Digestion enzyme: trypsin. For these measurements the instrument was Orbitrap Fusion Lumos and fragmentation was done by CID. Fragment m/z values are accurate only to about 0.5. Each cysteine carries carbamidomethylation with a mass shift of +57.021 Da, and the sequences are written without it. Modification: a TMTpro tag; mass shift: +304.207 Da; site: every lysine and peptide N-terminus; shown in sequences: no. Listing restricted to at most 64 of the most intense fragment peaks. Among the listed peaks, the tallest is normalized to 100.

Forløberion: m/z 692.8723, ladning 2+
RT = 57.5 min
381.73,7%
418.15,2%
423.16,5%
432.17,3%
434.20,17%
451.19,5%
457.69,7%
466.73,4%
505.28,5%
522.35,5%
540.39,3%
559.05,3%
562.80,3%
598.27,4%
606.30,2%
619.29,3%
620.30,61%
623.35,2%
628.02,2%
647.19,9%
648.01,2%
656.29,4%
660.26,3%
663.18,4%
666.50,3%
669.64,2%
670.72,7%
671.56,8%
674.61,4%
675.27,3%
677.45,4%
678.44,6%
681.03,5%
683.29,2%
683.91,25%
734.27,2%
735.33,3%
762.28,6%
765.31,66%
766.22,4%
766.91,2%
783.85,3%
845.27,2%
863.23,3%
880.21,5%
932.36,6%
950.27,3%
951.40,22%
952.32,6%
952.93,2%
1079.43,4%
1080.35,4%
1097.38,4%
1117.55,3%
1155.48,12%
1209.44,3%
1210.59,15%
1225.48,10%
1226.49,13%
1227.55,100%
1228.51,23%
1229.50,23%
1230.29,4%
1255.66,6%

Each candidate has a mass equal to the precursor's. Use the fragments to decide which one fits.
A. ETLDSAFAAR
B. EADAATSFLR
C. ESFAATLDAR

B. Per candidate, the matched b and y ions number 4 for A, 13 for B and 3 for C.

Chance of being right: 0.99
Peak identities: 765.31 (y7) | 620.30 (b3) | 683.91 (precursor-H2O++) | 951.40 (y9) | 434.20 (b1) | 1210.59 (b9) | 932.36 (b7-H2O) | 762.28 (b5) | 952.32 (y9 isotope) | 505.28 (b2) | 522.35 (y4) | 1079.43 (b8-H2O) | 766.22 (y7 isotope) | 623.35 (y5) | 418.15 (y3-NH3) | 606.30 (y5-NH3)